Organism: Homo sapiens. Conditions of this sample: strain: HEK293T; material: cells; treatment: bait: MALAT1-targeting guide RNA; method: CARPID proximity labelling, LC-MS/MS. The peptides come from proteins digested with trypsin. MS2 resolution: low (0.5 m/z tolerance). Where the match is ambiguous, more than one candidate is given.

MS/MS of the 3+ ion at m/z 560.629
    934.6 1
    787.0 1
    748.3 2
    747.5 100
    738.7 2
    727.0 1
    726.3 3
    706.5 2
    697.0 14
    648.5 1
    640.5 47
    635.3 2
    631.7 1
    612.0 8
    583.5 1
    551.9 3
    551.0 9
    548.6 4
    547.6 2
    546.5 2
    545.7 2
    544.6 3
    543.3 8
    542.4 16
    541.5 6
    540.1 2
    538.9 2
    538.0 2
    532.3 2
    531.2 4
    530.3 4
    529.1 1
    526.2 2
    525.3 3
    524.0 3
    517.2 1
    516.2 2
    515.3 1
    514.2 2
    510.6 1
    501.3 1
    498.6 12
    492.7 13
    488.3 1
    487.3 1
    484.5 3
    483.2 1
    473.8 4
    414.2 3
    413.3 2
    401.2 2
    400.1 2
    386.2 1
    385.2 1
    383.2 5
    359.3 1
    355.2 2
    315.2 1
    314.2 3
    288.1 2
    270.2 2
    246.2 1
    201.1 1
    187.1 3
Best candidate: SVTLGYLFSQ(deam)GHLTR (fairly confident, 95%)
PTMs: deamidation on Q10; Elemental formula: C76H118N20O23; Calculated mass: 1678.8679 Da; Matched intensity: 61%; Protein: Double-stranded RNA-specific adenosine deaminase (ADAR, P55265); Organism: Homo sapiens; Precursor neutral mass: 1678.865 Da
Peaks accounted for: 473.8 = y8^2+; 530.3 = y9^2+; 612.0 = y10^2+; 640.5 = y11^2+; 697.0 = y12^2+; 747.5 = y13^2+; 498.6 = y13^3+; 187.1 = b2; 492.7 = y13-18^3+; 270.2 = b3-18; 383.2 = b4-18